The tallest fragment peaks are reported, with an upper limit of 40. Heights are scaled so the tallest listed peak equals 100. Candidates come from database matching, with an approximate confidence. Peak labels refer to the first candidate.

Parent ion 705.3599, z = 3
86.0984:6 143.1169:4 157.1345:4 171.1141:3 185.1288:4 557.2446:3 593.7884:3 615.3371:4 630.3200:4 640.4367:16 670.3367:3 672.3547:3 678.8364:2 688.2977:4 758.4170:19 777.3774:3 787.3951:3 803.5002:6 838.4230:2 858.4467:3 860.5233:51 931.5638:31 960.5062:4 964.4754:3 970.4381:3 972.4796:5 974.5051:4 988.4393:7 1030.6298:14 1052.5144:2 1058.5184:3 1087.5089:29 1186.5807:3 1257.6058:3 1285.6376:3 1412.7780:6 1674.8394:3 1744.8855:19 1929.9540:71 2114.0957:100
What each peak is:
2114.0957,precursor
1929.9540,y(17)
758.4170,y(6)
1744.8855,y(15)
86.0984,L/I immonium
185.1288,b(2)
157.1345,a(2)
960.5062,y(8)
1285.6376,b(12)
1058.5184,y(9)-NH3
678.8364,b(13)(2+)
What it could be: {"ALGQAEAERLDMAPELMLR": "90%"}
Mods: none
Calculated mass: 2113.0660 Da
Mass error: -3.8 ppm
Explained intensity: 51%
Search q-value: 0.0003
Measured neutral mass: 2113.058 Da
Order not fixed by the main ion series: A1-L2, G3-Q4, A5-D11, P14-R19
Likely co-fragmented peptide: GIEEQMKNGVVAGYPLIGLK, 3+, precursor 706.05. Ions: b(2) 171.1141, b(6) 688.2977, y(8) 860.5233, y(9) 931.5638, y(10) 1030.6298

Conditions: Material from Pseudomonas fluorescens was analysed. Sample details: material: cells; medium: BHI broth; time: 24 h growth; extract: whole-cell lysate, tryptic digest. The digest was prepared with trypsin. Instrument of acquisition: TripleTOF 6600.